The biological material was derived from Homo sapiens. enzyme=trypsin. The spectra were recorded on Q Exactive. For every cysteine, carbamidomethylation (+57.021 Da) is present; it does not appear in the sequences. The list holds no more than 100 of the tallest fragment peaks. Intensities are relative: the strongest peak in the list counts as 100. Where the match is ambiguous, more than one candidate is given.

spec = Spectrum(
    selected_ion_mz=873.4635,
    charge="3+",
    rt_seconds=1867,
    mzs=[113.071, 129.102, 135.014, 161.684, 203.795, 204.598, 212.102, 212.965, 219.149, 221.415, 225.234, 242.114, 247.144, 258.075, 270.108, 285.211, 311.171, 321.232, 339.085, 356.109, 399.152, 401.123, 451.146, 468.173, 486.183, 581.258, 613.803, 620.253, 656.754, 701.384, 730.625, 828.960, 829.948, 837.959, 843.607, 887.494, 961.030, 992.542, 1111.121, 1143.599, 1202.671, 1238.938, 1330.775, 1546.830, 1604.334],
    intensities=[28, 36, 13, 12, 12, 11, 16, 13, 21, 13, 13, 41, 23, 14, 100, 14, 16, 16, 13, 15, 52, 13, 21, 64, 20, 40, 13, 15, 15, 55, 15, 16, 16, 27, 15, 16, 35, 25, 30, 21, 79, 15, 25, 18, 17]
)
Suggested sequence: (+26.02)-NEESLVFVQTDKPIYKPEQTVK
Match probability: 0.90
Close rivals: -
Modified residues: an acetaldehyde adduct on the N-terminus
Calculated monoisotopic mass: 2617.3639 Da
Intensity explained: 63%
Bonds covered: 10 of 21
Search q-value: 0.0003
Species: Bos taurus
Neutral mass: 2617.369 Da
Order not fixed by the main ion series: N1-E2, L5-V6, Q9-D11, P13-I14, Y15-K16, P17-K22
Matched peaks:
- 113.071: a1
- 129.102: y1-18
- 219.149: internal VF-28
- 242.114: a2
- 247.144: internal VF
- 270.108: b2
- 399.152: b3
- 468.173: b4-18
- 486.183: b4
- 581.258: b5-18
- 701.384: y6
- 828.960: y14-18^2
- 837.959: y14^2
- 887.494: y15^2
- 961.030: y16^2
- 992.542: y8
- 1202.671: y10
- 1330.775: y11